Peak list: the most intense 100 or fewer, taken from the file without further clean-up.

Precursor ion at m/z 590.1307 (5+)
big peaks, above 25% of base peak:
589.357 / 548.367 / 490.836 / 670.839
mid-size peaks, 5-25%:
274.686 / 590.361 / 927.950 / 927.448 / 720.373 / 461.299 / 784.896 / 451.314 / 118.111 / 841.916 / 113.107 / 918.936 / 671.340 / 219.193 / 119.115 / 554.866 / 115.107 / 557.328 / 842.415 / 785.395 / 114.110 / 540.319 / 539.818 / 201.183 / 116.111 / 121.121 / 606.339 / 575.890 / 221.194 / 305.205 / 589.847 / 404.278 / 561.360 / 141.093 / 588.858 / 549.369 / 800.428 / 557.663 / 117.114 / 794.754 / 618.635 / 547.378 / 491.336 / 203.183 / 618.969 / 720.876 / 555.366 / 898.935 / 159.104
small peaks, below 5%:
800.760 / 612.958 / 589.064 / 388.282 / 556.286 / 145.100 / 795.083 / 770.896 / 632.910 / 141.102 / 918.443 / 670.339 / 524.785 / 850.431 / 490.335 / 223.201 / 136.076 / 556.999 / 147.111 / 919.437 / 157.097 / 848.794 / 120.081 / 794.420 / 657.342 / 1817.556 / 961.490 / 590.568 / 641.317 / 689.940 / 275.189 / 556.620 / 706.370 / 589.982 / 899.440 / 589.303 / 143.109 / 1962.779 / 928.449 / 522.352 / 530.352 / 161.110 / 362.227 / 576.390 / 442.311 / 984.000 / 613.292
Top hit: (+304.21)-VSDATNRYEVENNGIK(+304.21)PK(+304.21)
Confidence: 0.99
Mods: an iTRAQ 8-plex tag on the N-terminus, an iTRAQ 8-plex tag on K16 and an iTRAQ 8-plex tag on K18 | Formula: C107[13C]21H212N35[15N]3O40 | Theoretical neutral mass: 2945.6339 Da | Matched intensity: 55%
Peak assignments: tag reporter (113.107), tag reporter (114.110), tag reporter (115.107), tag reporter (116.111), tag reporter (117.114), tag reporter (118.111), tag reporter (119.115), tag reporter (121.121), Imm-Y (136.076), y2^2 (274.686), y2^2 iso1 (275.189), b1 (404.278), y1 (451.314), y3^2 (490.836), y3^2 iso1 (491.336), b7^2 (524.785), y2-H2O (530.352), y4^2 (547.378), y2 (548.367), y2 iso1 (549.369), y5^2 (575.890), y5^2 iso1 (576.390), b3 (606.339), y6^2 (632.910), b9^2 (670.839), b9^2 iso1 (671.340), y7^2 (689.940), b10^2 (720.373), b10^2 iso1 (720.876), b11^2 (784.896), b11^2 iso1 (785.395), b16^3 (800.428), b16^3 iso1 (800.760), b12^2 (841.916), b12^2 iso1 (842.415), b13^2 (898.935), b13^2 iso1 (899.440), b14-H2O^2 (918.443), b14-NH3^2 (918.936), b14-NH3^2 iso1 (919.437), b14^2 (927.448), b14^2 iso1 (927.950), b14^2 iso2 (928.449), b15^2 (984.000)

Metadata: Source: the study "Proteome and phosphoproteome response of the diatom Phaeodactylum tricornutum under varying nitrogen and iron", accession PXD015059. Source organism: Phaeodactylum tricornutum. Sample conditions: material: cells; fraction: fraction 2. Acquisition was done on LTQ Orbitrap Velos.